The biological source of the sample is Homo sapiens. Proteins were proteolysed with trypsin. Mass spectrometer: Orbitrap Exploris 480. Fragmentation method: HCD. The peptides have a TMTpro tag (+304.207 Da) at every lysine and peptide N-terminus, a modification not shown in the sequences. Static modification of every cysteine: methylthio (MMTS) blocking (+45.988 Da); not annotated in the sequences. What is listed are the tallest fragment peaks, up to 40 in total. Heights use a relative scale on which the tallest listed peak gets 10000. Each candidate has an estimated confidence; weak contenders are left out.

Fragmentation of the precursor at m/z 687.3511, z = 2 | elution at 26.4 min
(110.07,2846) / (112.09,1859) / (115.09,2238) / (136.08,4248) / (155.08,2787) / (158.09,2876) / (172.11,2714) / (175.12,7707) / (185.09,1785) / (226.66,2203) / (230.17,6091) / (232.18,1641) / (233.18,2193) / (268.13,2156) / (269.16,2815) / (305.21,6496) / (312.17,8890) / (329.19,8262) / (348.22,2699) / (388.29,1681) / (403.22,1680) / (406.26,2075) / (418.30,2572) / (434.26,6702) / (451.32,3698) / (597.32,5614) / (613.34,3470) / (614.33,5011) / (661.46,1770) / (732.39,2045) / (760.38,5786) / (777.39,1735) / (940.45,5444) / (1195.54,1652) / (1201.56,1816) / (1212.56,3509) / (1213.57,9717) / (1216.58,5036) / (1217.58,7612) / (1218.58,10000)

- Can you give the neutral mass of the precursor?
  The neutral mass is 1372.688 Da, from (m/z − 1.00728) × 2.

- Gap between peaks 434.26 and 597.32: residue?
  The match is tyrosine (Y): gap 163.06, residue mass 163.06.

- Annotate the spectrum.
  112.09 Imm-R-NH3, 136.08 Imm-Y, 155.08 internal PG, 158.09 y1-NH3, 175.12 y1, 185.09 internal PS, 305.21 intact tag, 312.17 y3-NH3, 329.19 y3, 406.26 a1, 434.26 b1, 597.32 b2, 614.33 y6, 732.39 a3, 760.38 b3, 777.39 y7, 940.45 y8

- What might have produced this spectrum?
  EYYPSTPGR
Match probability: 0.99